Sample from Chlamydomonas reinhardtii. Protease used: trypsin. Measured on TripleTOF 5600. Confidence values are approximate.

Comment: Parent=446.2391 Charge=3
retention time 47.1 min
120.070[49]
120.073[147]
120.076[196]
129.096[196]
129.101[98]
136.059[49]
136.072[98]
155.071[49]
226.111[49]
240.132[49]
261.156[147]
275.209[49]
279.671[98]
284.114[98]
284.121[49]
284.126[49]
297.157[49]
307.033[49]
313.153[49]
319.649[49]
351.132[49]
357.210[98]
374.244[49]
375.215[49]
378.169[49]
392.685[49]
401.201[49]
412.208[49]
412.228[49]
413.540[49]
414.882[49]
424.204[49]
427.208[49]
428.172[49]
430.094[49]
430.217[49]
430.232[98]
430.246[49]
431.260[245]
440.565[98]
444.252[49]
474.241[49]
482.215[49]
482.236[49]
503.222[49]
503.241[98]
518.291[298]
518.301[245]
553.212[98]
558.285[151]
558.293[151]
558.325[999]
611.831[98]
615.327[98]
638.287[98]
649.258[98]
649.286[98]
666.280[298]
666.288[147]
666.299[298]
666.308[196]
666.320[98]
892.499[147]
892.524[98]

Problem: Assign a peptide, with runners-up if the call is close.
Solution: NSDKIFNSGINK
Certainty: high

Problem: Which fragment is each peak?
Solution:
129.101,y1-H2O
261.156,y2
357.210,y3-NH3
374.244,y3
401.201,b7-H2O²⁺
428.172,b4-NH3
431.260,y4
440.565,precursor-NH3³⁺
444.252,internal-SDKI
482.236,b9²⁺
518.291,y5
558.285,b5
611.831,y11²⁺
892.499,y8

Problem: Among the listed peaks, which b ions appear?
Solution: b5 and b9.

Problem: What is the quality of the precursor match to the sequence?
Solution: The m/z should be 446.2334 in theory, so the error is +12.8 ppm.

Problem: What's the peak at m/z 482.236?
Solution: Peak m/z 482.236 -> b9²⁺: the first 9 residues (NSDKIFNSG), charge 2+.